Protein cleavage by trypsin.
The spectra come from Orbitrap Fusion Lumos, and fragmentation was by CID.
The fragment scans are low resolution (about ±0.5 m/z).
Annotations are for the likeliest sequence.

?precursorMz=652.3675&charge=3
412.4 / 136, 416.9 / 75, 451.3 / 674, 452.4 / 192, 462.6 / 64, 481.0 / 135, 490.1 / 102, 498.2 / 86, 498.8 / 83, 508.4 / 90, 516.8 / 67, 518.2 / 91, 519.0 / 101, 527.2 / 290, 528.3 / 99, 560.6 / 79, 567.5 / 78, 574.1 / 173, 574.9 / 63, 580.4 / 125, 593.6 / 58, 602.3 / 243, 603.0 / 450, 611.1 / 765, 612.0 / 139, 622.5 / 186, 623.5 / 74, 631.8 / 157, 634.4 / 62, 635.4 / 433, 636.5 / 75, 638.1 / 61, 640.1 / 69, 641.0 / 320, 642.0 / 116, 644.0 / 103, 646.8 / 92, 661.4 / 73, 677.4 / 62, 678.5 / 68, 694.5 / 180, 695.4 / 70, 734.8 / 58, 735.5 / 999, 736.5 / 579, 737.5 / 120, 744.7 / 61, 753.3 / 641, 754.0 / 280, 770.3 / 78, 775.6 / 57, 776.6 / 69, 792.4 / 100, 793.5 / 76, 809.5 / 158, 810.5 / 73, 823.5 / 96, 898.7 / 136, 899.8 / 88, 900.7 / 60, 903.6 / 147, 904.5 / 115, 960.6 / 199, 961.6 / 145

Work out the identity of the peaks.
mz,ion
735.5,b4
611.1,y8²⁺
451.3,y1
753.3,b11²⁺
736.5,b4 13C
960.6,b7
622.5,b3 or b9-H2O²⁺
694.5,y3
574.1,b8²⁺
809.5,y4
903.6,b6
961.6,b7 13C
481.0,b7²⁺
580.4,y2
792.4,y4-NH3
810.5,y4 13C
695.4,y3 13C
677.4,y3-NH3

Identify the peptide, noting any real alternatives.
[+304.2071]-AVFIPAGWDNEK[+304.2071]
Estimated probability: 99%

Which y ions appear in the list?
y1, y2, y3, y4 and y8.

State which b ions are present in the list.
b4, b6, b7, b8 and b11.